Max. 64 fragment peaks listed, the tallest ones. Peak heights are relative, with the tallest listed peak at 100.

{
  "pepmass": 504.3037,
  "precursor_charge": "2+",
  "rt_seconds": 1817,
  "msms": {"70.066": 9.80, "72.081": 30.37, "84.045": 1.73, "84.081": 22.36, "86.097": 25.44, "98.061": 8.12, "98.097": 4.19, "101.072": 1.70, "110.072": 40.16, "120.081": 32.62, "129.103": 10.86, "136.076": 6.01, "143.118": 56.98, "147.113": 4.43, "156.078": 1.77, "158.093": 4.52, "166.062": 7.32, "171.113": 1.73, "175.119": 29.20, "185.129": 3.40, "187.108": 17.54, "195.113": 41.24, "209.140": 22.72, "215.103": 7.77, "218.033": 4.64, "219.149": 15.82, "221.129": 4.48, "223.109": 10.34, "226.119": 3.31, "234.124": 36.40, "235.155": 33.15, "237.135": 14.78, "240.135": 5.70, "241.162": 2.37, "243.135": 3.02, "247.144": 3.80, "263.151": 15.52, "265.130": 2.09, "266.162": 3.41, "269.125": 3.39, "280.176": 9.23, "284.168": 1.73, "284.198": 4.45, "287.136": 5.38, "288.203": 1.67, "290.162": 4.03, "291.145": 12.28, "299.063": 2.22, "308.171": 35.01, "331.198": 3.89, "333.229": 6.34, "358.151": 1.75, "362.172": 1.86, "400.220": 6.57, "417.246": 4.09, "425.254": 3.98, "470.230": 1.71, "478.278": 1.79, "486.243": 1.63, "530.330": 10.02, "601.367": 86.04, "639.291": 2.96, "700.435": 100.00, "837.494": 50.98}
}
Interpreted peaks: 175.119 [y1 +R] | 417.246 [y3 +LE] | 530.330 [y4 +I] | 601.367 [y5 +A] | 700.435 [y6 +V] | 837.494 [y7 +H] | 171.113 [b1 +[+57.0215]-L] | 308.171 [b2 +H] | 478.278 [b4 +VA] | 158.093 [y1-17] | 287.136 [y2-17] | 400.220 [y3-17] | 290.162 [b2-18] | 143.118 [a1] | 280.176 [a2] | 185.129 [internal AI] | 209.140 [internal HV-28] | 237.135 [internal HV] | 243.135 [internal LE] | 284.198 [internal VAI] | 72.081 [Imm-V] | 84.045 [Imm-E-18] | 86.097 [Imm-L/I] | 110.072 [Imm-H]
Ranking:
  [+57.0215]-LHVAILER | 0.80
  something unlisted | 0.20
Precursor neutral mass: 1006.593 Da

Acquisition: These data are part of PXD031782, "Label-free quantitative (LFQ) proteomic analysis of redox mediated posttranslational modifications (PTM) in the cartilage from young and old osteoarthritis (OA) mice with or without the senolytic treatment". The sample material stems from Mus musculus. Cartilage digested with hyaluronidase and collagenase, sequential 1 M NaCl then guanidine HCl extraction, SDS-PAGE and trypsin digestion; label-free LC-MS/MS on Q Exactive HF with open search for oxidative PTMs. Conditions of this sample: strain: C57BL/6; material: knee joint cartilage; health: osteoarthritis (anterior cruciate ligament transection). Protein digestion was performed with trypsin. Spectra from Q Exactive HF.